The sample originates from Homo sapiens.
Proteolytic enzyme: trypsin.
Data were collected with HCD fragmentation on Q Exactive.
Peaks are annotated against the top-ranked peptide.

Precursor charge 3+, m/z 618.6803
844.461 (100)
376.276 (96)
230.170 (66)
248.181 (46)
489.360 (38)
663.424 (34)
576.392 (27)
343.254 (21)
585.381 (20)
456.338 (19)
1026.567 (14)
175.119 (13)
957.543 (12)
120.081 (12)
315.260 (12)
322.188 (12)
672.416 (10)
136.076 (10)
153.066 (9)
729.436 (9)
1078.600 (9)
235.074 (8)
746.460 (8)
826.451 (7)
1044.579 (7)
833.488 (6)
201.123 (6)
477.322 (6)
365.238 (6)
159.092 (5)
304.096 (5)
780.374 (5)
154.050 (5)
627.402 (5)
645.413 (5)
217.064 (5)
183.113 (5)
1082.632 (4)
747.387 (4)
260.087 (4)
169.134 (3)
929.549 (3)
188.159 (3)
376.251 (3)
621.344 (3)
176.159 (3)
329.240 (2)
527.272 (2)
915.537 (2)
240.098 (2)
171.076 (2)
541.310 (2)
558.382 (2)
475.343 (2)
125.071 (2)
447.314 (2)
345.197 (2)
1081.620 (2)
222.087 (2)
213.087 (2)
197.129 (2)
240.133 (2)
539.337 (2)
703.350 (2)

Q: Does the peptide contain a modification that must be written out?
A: Yes. Present: a TMT 6/10/11-plex tag on the N-terminus, oxidation on M9 and a TMT 6/10/11-plex tag on K13.

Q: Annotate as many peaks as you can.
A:
m/z 376.28: y1 +K[TMT6plex]
m/z 489.36: y2 +I
m/z 576.39: y3 +S
m/z 663.42: y4 +S
m/z 343.25: b1 +[TMT6plex]-L
m/z 456.34: b2 +L
m/z 585.38: b3 +E
m/z 672.42: b4 +S
m/z 729.44: b5 +G
m/z 844.46: b6 +D
m/z 957.54: b7 +L
m/z 1044.58: b8 +S
m/z 558.38: y3-18
m/z 645.41: y4-18
m/z 746.46: y5-64
m/z 833.49: y6-64
m/z 747.39: y12-18^2+
m/z 826.45: b6-18
m/z 1026.57: b8-18
m/z 315.26: a1
m/z 929.55: a7
m/z 183.11: int LS-18
m/z 201.12: int LS
m/z 217.06: int SM[Oxidation]-18
m/z 235.07: int SM[Oxidation]
m/z 260.09: int SGD
m/z 230.17: intact tag

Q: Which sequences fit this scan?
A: [TMT6plex]-LLESGDLSM[Oxidation]SSIK[TMT6plex] (0.99)